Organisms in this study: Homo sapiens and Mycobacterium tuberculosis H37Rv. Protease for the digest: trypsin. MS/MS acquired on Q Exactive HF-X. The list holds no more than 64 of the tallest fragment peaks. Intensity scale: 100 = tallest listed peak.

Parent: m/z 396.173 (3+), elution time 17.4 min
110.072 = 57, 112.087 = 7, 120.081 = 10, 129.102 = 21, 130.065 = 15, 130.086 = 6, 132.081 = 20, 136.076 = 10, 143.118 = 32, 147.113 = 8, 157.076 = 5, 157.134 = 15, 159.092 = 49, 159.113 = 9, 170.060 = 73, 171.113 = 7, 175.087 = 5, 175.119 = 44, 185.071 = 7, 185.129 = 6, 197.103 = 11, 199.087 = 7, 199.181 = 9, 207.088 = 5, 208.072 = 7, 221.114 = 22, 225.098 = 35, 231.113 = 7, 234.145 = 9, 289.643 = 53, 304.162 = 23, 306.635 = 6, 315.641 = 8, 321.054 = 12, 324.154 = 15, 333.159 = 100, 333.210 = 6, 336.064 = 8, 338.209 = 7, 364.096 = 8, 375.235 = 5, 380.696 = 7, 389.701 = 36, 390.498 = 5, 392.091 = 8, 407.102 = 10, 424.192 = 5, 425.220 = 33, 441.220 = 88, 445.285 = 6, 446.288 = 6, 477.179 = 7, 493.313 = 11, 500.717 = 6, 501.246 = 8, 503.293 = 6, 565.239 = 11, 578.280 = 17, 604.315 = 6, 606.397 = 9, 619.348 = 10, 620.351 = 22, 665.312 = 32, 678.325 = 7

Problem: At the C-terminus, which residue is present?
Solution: R, that is, arginine.

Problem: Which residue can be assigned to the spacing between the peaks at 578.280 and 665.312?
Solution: With a residue mass of 87.032, serine (S) matches the gap of 87.032.

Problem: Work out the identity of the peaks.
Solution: {"175.119": "y1 +R", "304.162": "y2 +E", "441.220": "y3 +H", "221.114": "y3++", "578.280": "y4 +H", "289.643": "y4++", "665.312": "y5 +S", "333.159": "y5++", "389.701": "y6++ +L", "425.220": "y7++ +A", "500.717": "y8++ +C(triox)", "424.192": "y3-NH3", "324.154": "y5-H2O++", "380.696": "y6-H2O++", "390.498": "prec-NH3+++", "157.134": "internal AL-CO", "185.129": "internal AL", "197.103": "internal SH-CO", "207.088": "internal SH-H2O", "225.098": "internal SH", "110.072": "H immonium", "112.087": "R-NH3 immonium", "159.092": "W immonium"}

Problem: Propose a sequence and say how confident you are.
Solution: WC(triox)ALSHHER [90%]

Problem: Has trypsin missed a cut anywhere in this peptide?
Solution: It has none.

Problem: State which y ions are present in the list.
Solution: y1, y2, y3, y4, y5, y6, y7 and y8.

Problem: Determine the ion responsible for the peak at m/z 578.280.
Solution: The peak at m/z 578.280 is the ion y4, which here means the last 4 residues (HHER), charge 1+.